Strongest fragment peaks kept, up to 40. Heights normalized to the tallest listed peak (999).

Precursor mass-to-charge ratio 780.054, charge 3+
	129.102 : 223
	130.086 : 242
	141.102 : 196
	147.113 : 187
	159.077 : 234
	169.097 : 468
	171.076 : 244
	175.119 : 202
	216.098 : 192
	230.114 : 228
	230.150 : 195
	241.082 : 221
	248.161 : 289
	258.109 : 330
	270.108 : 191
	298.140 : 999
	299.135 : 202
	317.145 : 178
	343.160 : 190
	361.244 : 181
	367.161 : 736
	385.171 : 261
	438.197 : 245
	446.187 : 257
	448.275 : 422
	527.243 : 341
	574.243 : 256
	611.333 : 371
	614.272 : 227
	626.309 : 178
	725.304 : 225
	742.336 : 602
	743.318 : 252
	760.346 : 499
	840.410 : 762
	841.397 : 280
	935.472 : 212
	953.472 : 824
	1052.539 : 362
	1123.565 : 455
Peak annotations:
  147.11 y1
  248.16 y2
  361.24 y3
  448.28 y4
  611.33 y5
  840.41 y7
  317.15 b3
  446.19 b4
  574.24 b5
  760.35 b7
  129.10 y1-18
  130.09 y1-17
  230.15 y2-18
  171.08 b2-18
  299.14 b3-18
  742.34 b7-18
  743.32 b7-17
  141.10 internal PA-28
  159.08 internal SA
  169.10 internal PA
  216.10 internal QS
  230.11 internal TQ
  258.11 internal QE
  298.14 internal PAE
  343.16 internal LND
  385.17 internal PAES
  527.24 internal PAESAA
Putative IDs:
- STQEQSVPAESAAVLNDYSLTK	probable, 90%
PTMs: none
Matched intensity: 67%
Bonds covered: 10 of 21
Protein: Zinc finger protein Aiolos (IKZF3, Q9UKT9)
Order taken from the database: S1-Q3, S6-V7, P8-L15, N16-D17

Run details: This sample is of Homo sapiens origin. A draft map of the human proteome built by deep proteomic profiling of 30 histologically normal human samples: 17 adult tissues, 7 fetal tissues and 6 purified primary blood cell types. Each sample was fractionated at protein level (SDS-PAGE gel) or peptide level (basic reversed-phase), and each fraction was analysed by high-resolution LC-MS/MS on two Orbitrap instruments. Sample details: clinical group: histologically normal; time: adult; material: CD8+ T cells; extract: basic reversed-phase peptide fractionation; method: basic reversed-phase fractionation, LTQ Orbitrap Elite; fraction: 04. Digestion enzyme: trypsin. Peptide fragmentation: HCD.